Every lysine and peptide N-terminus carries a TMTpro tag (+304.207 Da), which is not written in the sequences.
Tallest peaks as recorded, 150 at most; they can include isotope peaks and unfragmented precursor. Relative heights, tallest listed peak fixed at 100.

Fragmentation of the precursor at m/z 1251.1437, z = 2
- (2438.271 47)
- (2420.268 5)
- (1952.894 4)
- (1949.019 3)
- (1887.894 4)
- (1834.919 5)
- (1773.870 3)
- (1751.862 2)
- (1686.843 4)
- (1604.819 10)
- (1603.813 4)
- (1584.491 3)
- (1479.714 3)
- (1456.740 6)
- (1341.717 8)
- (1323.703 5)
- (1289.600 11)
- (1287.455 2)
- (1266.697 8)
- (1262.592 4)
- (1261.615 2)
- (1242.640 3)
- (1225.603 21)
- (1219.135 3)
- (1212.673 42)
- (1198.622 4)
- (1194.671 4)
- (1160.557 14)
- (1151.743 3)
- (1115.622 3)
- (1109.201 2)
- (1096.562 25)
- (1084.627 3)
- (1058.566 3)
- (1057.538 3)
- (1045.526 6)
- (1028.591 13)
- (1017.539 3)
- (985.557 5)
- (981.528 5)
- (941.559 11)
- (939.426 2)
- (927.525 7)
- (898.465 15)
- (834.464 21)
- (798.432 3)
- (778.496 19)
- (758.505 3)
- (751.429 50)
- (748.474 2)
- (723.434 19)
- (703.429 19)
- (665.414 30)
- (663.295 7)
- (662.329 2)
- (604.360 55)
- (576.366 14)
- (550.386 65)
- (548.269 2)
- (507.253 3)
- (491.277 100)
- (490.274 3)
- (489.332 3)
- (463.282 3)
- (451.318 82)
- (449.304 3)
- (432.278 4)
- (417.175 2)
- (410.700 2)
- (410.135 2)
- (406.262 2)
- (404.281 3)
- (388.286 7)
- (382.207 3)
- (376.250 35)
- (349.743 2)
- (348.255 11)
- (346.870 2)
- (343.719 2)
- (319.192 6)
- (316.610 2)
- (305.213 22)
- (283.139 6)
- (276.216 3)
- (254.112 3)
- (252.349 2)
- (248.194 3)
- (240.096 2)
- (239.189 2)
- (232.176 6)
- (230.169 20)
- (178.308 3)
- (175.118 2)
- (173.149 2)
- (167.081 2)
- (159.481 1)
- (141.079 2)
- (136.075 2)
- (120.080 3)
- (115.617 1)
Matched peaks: [(451.318, "y_1 +K"), (550.386, "y_2 +V"), (665.414, "y_3 +D"), (778.496, "y_4 +L"), (941.559, "y_5 +Y"), (1028.591, "y_6 +S"), (1115.622, "y_7 +S"), (1212.673, "y_8 +P"), (1341.717, "y_9 +E"), (1456.740, "y_10 +D"), (1603.813, "y_11 +F"), (376.250, "b_1 +A"), (491.277, "b_2 +D"), (604.360, "b_3 +I"), (751.429, "b_4 +F"), (898.465, "b_5 +M(ox)"), (1045.526, "b_6 +F"), (1160.557, "b_7 +D"), (1289.600, "b_8 +E"), (1194.671, "y_8-H2O"), (1323.703, "y_9-H2O"), (1686.843, "y_12-CH4SO"), (834.464, "b_5-CH4SO"), (981.528, "b_6-CH4SO"), (1096.562, "b_7-CH4SO"), (1225.603, "b_8-CH4SO"), (1887.894, "b_14-CH4SO"), (348.255, "a_1"), (463.282, "a_2"), (576.366, "a_3"), (723.434, "a_4"), (1017.539, "a_6"), (1219.135, "prec-CH4SO(2+)"), (410.135, "internal M(ox)FD"), (548.269, "internal PSSYL"), (663.295, "internal PSSYLD"), (120.080, "imm. F"), (136.075, "imm. Y"), (305.213, "cleaved tag")]
Peptide candidates:
  ADIFM(ox)FDEPSSYLDVK (prob. 99%)
PTMs: oxidation on M5 | Formula: C102[13C]14H175N19[15N]4O35S | Precursor error: +1.4 ppm | Bond coverage: 15 of 15 | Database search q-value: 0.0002 | Precursor neutral mass: 2500.273 Da | Stretches of unproven order: none

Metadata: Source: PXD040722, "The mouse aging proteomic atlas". Organism: Mus musculus. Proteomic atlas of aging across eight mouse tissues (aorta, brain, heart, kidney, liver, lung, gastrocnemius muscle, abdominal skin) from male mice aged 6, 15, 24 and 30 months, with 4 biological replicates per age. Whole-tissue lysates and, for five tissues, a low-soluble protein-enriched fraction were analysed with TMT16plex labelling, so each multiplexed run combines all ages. Enzyme used for proteolysis: trypsin. Instrument = Orbitrap Fusion Lumos.